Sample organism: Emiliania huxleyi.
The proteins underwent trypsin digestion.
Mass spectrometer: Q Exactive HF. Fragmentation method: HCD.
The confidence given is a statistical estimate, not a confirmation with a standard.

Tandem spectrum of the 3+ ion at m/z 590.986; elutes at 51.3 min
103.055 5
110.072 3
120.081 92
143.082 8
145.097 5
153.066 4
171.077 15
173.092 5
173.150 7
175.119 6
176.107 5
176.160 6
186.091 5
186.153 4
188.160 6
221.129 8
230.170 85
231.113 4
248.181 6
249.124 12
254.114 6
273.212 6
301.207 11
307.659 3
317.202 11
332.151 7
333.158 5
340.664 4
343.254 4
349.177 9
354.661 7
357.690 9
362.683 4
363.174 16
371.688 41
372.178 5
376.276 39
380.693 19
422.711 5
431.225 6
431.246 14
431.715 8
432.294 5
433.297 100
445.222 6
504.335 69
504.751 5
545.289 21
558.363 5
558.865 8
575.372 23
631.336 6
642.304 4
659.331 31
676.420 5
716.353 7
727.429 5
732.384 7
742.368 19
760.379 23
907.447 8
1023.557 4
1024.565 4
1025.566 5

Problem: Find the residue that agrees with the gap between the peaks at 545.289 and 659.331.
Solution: Delta = 114.042; match: asparagine (N) (residue mass 114.043).

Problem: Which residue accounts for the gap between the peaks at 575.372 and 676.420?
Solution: The gap is 101.048, which matches threonine (T), residue mass 101.048.

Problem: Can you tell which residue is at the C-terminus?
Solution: Lysine, written K.

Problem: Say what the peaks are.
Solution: 376.276 is y_1, 433.297 is y_2, 504.335 is y_3, 575.372 is y_4, 676.420 is y_5, 317.202 is b_1, 431.246 is b_2, 545.289 is b_3, 659.331 is b_4, 760.379 is b_5, 907.447 is b_6, 642.304 is b_4-NH3, 742.368 is b_5-H2O, 631.336 is a_4, 732.384 is a_5, 143.082 is AA internal, 145.097 is TA-CO internal, 173.092 is TA internal, 221.129 is TF-CO internal, 231.113 is TF-H2O internal, 249.124 is TF internal, 120.081 is F immonium, 230.170 is intact tag

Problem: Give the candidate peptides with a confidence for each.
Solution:
1. (tmt)-SNNNTFTSTAAGK(tmt) | very high

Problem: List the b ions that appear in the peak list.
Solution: b1, b2, b3, b4, b5 and b6.

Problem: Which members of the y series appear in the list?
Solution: y1, y2, y3, y4 and y5.

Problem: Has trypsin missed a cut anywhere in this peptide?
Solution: The peptide contains none.